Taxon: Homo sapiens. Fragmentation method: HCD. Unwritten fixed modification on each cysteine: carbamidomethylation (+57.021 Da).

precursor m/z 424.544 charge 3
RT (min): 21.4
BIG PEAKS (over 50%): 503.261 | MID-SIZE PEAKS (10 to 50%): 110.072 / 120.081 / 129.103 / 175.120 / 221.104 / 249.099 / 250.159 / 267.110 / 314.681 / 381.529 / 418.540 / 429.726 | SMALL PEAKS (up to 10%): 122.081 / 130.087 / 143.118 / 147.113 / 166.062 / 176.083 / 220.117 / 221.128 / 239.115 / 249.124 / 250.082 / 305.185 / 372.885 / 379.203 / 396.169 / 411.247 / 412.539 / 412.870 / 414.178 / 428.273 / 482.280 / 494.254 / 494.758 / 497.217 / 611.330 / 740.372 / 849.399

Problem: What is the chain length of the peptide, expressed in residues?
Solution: 10 residues in total.

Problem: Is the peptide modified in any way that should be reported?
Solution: The answer is no.

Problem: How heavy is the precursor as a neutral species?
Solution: Applying (m/z − 1.00728) × 3 yields 1270.610 Da.

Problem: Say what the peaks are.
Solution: {"y(1)": 175.120, "y(3)": 428.273, "y(4)++": 250.159, "y(5)++": 314.681, "y(6)++": 379.203, "y(7)++": 429.726, "y(8)++": 503.261, "y(9)+++": 381.529, "b(2)": 267.110, "b(3)": 414.178, "y(3)-NH3": 411.247, "y(4)-NH3": 482.280, "y(5)-NH3": 611.330, "y(6)-NH3": 740.372, "y(8)-H2O++": 494.254, "b(2)-H2O": 249.099, "b(3)-H2O": 396.169, "b(4)-H2O": 497.217, "a(2)": 239.115, "precursor-H2O+++": 418.540, "internal FT-CO": 221.128, "internal FT": 249.124, "H immonium": 110.072, "F immonium": 120.081, "y(8)-H2O++ 13C": 494.758}

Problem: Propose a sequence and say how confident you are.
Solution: EHFTEEAPRR
ID confidence: firm